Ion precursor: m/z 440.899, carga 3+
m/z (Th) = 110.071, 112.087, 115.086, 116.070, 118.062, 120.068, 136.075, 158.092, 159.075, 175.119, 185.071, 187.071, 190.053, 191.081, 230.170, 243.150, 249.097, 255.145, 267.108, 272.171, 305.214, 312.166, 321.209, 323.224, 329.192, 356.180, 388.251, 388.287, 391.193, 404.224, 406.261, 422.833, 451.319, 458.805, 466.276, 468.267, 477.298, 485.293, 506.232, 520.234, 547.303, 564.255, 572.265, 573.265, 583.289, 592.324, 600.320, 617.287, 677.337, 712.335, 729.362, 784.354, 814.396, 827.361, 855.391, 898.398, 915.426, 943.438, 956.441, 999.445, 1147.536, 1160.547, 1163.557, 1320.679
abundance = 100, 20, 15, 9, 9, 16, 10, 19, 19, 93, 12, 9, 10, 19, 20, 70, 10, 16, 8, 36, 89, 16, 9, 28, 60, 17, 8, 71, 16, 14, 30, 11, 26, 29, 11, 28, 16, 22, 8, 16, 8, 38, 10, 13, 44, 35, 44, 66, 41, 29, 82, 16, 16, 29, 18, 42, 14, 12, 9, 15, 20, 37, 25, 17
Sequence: [TMTpro]-TADEDRGPR
Probability correct: 0.99
Chemical formula: C47[13C]7H90N16[15N]2O20
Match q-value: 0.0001
From protein: Eukaryotic translation initiation factor 3 subunit A (Eif3a, P23116)
Species: Mus musculus
Matched peaks: {"175.12": "y_1", "305.21": "cleaved tag", "729.36": "y_6", "243.15": "y_4(2+)", "329.19": "y_3", "583.29": "y_5-NH3", "600.32": "y_5", "898.40": "y_8-NH3", "272.17": "y_2", "592.32": "b_3", "406.26": "b_1", "712.34": "y_6-NH3", "827.36": "y_7-NH3", "468.27": "y_4-NH3", "485.29": "y_4", "112.09": "immonium R-NH3", "158.09": "y_1-NH3", "159.08": "AD-CO internal", "1320.68": "parent", "356.18": "y_6-H2O(2+)", "255.15": "y_2-NH3", "477.30": "b_2", "312.17": "y_3-NH3", "915.43": "y_8", "187.07": "AD internal"}

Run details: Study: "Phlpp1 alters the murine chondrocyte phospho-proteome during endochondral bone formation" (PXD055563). Sample organism: Mus musculus. Experimental condition: material: chondrocytes; extract: total protein (unenriched); fraction: 10. Cleaved with trypsin. Data acquired on Orbitrap Fusion Lumos.